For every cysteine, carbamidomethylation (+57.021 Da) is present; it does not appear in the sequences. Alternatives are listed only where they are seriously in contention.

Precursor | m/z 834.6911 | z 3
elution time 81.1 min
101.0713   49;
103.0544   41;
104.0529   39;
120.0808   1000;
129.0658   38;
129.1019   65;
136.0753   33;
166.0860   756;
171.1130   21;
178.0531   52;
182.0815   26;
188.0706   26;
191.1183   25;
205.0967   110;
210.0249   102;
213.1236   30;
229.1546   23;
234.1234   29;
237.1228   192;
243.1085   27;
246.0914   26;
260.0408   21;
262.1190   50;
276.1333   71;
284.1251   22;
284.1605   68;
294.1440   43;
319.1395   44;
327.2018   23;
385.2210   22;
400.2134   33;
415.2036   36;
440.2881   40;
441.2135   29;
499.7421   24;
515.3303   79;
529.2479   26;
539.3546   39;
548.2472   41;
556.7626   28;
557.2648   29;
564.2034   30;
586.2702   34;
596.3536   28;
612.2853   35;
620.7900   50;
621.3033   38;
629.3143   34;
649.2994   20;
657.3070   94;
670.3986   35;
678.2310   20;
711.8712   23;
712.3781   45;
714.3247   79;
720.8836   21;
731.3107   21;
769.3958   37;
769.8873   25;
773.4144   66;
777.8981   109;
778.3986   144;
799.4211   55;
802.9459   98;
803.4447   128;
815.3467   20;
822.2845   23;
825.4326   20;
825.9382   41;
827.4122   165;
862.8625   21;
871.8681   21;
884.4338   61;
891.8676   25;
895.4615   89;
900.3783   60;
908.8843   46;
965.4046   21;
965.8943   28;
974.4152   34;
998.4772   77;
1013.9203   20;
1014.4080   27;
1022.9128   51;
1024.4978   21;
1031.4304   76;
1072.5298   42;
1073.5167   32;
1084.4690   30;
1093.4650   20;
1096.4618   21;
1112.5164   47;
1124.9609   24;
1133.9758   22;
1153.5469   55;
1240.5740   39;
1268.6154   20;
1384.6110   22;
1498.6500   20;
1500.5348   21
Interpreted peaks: y1 +F = 166.09, y2 +A = 237.12, y3 +G = 294.14, y4 +F = 441.21, b4 = 415.20, b6 +GG = 529.25, b7 +G = 586.27, b8 +A = 657.31, b9 +G = 714.32, b10 +L = 827.41, b11 +G = 884.43, b12 +N = 998.48, b12(2+) = 499.74, b13 +N = 1112.52, b13(2+) = 556.76, b14 +Q = 1240.57, b14(2+) = 620.79, b15(2+) +G = 649.30, b16 +S = 1384.61, b17 +N = 1498.65, b21(2+) = 908.88, b22(2+) +M = 974.42, b23(2+) +N = 1031.43, y3-H2O = 276.13, b13-NH3(2+) = 548.25, b14-NH3(2+) = 612.29, b20-NH3(2+) = 871.87, b21-NH3(2+) = 900.38, b22-H2O(2+) = 965.40, b22-NH3(2+) = 965.89, b23-NH3(2+) = 1022.91, b24-NH3(2+) = 1096.46, b25-NH3(2+) = 1124.96, a8 = 629.31, a10 = 799.42, GA internal = 129.07, GL internal = 171.11, FG internal = 205.10, NF-CO internal = 234.12, NQ internal = 243.11, MN internal = 246.09, NF internal = 262.12, NFG internal = 319.14, Q immonium = 101.07, M immonium = 104.05, F immonium = 120.08, b13(2+) M+1 = 557.26
Top hit: GNSRGGGAGLGNNQGSNM[Oxidation]GGGMNFGAF (70%); alternatively GNSRGGGAGLGNNQGSNMGGGM[Oxidation]NFGAF (30%)
Species: Homo sapiens | Neutral mass: 2501.051 Da

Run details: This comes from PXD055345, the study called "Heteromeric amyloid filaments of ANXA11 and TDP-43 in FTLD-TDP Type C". Sampled organism(s): Homo sapiens. Sample conditions: material: prefrontal cortex, sarkosyl-insoluble filament extract; clinical group: FTLD-TDP type C; extract: sarkosyl-insoluble, chymotrypsin digest; fraction: 1. The protease used was chymotrypsin. Acquisition: HCD on Q Exactive Plus.